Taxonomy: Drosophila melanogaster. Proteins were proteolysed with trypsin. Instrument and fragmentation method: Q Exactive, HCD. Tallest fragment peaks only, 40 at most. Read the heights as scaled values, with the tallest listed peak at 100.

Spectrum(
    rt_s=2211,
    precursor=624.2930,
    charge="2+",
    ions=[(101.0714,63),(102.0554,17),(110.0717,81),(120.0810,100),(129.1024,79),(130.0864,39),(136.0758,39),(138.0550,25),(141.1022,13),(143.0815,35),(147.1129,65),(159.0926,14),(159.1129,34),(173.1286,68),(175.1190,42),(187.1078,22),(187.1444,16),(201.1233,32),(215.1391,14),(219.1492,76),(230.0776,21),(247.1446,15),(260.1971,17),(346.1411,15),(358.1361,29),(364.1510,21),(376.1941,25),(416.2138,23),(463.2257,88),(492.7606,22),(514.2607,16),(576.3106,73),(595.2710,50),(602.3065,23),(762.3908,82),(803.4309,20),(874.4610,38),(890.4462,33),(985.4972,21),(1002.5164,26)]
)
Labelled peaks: 463.2257 is y5, 762.3908 is y7, 576.3106 is y6, 101.0714 is imm(Q), 175.1190 is y1, 890.4462 is y8, 358.1361 is b3, 376.1941 is y4, 230.0776 is b2, 159.0926 is imm(W)
Top candidate: NDQQWISGSGR
Match probability: 99%
Mods: none | Elemental formula: C51H78N18O19 | Share of listed intensity explained: 31% | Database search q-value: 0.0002 | Neutral mass: 1246.571 Da | Stretches of unproven order: N1-D2, G8-G10